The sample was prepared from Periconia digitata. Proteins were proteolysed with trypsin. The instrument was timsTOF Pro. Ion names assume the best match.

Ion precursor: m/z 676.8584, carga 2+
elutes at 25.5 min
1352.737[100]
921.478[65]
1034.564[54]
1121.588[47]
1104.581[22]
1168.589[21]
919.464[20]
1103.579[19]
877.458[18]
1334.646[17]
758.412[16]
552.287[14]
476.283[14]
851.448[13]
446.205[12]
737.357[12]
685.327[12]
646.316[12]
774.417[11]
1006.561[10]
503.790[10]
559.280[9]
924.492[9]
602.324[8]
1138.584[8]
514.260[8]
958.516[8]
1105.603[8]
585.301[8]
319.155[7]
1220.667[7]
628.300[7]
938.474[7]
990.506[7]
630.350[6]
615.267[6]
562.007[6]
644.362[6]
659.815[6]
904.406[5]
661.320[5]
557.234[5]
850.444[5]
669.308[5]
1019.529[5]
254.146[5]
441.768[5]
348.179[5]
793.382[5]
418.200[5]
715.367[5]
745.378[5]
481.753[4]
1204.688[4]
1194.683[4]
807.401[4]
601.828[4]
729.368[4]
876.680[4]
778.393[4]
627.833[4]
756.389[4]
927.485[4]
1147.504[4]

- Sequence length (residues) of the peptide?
  Length: 12 residues.

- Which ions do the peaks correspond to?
  319.16 y(3) +SVN, 877.46 y(8), 1168.59 y(10) +YK, 476.28 b(4), 630.35 b(6) +PG, 758.41 b(7) +Q, 921.48 b(8) +Y, 1034.56 b(9) +I, 1121.59 b(10) +S, 1220.67 b(11) +V, 1103.58 b(10)-H2O, 1104.58 b(10)-NH3, 552.29 b(10)-H2O^2, 601.83 b(11)-H2O^2, 602.32 b(11)-NH3^2, 1006.56 a(9), 559.28 internal-PGQYI, 646.32 internal-PGQYIS

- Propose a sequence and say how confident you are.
  1. LAYKPGQYISVN - 0.99

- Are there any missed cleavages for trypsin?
  No, none.

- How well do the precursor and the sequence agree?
  Against the calculated m/z of 676.8641, the error is -8.4 ppm.

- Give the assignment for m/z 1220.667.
  m/z 1220.667 is b(11): the first 11 residues (LAYKPGQYISV), charge 1+.

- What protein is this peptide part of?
  nitric oxide dioxygenase (PDIGIT_LOCUS3741, A0A9W4U6J2), residues 189 to 200.